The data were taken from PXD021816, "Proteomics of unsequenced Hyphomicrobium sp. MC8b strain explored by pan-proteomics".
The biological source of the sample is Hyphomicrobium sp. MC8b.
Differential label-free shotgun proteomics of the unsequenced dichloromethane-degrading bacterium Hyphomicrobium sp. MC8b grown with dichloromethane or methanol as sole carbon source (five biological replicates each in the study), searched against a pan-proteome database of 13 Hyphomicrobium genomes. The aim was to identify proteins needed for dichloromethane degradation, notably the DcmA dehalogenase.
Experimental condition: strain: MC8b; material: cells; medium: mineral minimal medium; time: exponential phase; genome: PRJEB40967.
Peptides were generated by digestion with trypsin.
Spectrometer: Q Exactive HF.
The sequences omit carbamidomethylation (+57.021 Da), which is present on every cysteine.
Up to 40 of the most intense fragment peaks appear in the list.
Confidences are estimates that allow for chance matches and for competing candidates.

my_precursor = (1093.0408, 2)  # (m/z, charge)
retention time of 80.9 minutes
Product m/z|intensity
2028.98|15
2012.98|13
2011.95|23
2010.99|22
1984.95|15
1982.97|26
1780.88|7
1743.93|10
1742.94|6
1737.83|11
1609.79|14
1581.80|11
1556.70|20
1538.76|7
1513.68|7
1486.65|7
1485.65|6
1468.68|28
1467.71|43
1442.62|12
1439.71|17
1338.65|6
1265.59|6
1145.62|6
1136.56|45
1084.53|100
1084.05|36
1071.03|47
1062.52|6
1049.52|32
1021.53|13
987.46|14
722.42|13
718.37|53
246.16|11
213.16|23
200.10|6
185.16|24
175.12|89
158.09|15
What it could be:
1) IVANTLANTEAAFEAAQAMAR, carrying a sodium ion in place of a proton (+21.982 Da) at an undetermined site: about even
Neutral mass: 2184.067 Da
Peak annotations: y1-NH3 = 158.09, y1 = 175.12, a2 = 185.16, int AQ = 200.10, b2 = 213.16, y2 = 246.16, y7 = 718.37, a10 = 1021.53, b10 = 1049.52, precursor-H2O^2 = 1084.05, precursor-NH3^2 = 1084.53, y11 = 1136.56, b13 = 1338.65, a14 = 1439.71, b14 = 1467.71, y14-NH3 = 1485.65, y14-NH3 M+1 = 1486.65, b15 = 1538.76, y15-NH3 = 1556.70, a16 = 1581.80, b16 = 1609.79, b17 = 1737.83, a20 = 1982.97, b20 = 2010.99